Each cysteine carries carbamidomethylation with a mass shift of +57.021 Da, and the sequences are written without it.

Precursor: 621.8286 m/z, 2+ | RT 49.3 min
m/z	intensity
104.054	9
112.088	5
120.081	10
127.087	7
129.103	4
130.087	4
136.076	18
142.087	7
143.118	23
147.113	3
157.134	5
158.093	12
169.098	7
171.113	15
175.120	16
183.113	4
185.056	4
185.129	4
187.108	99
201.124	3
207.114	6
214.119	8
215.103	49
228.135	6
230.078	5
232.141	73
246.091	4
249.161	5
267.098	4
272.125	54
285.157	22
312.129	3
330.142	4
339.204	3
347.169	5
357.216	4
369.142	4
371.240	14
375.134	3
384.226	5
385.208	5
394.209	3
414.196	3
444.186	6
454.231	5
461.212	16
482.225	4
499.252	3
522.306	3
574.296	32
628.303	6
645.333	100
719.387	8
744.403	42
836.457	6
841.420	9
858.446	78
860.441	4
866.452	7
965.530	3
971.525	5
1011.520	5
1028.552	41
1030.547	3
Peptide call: DVGLNVALNDGR
Match probability: 99%
PTMs: none
Elemental formula: C51H87N17O19
Theoretical neutral mass: 1241.6364 Da
Intensity explained: 82%
Bond coverage: 10 of 11
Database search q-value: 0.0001
Protein match: Solute-binding protein family 5 domain-containing protein (HMPREF9195_01701, A0AA87NNS8)
Protein positions: 469-480
Precursor neutral mass: 1241.643 Da
Order taken from the database: D1-V2
What each peak is:
104.054	9	?
112.088	5	imm R-NH3
120.081	10	?
127.087	7	?
129.103	4	?
130.087	4	?
136.076	18	?
142.087	7	?
143.118	23	internal GL-CO
147.113	3	?
157.134	5	internal AL-CO
158.093	12	y1-NH3
169.098	7	?
171.113	15	internal GL
175.120	16	y1
183.113	4	?
185.056	4	?
185.129	4	internal AL
187.108	99	a2
201.124	3	?
207.114	6	?
214.119	8	internal NV
215.103	49	b2
228.135	6	internal LN
230.078	5	internal ND
232.141	73	y2
246.091	4	?
249.161	5	?
267.098	4	?
272.125	54	b3
285.157	22	internal GLN
312.129	3	?
330.142	4	y3-NH3
339.204	3	?
347.169	5	y3
357.216	4	a4
369.142	4	?
371.240	14	?
375.134	3	?
384.226	5	internal VGLN
385.208	5	b4
394.209	3	?
414.196	3	internal ALND
444.186	6	y4-NH3
454.231	5	?
461.212	16	y4
482.225	4	b5-NH3
499.252	3	b5
522.306	3	?
574.296	32	y5
628.303	6	y6-NH3
645.333	100	y6
719.387	8	?
744.403	42	y7
836.457	6	?
841.420	9	y8-NH3
858.446	78	y8
860.441	4	?
866.452	7	?
965.530	3	?
971.525	5	y9
1011.520	5	b10
1028.552	41	y10
1030.547	3	?

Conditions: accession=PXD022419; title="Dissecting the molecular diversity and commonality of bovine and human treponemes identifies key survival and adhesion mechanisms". Conditions of this sample: organism: Treponema sp. T19; material: cell pellet. The digest was prepared with trypsin. Recorded on Q Exactive.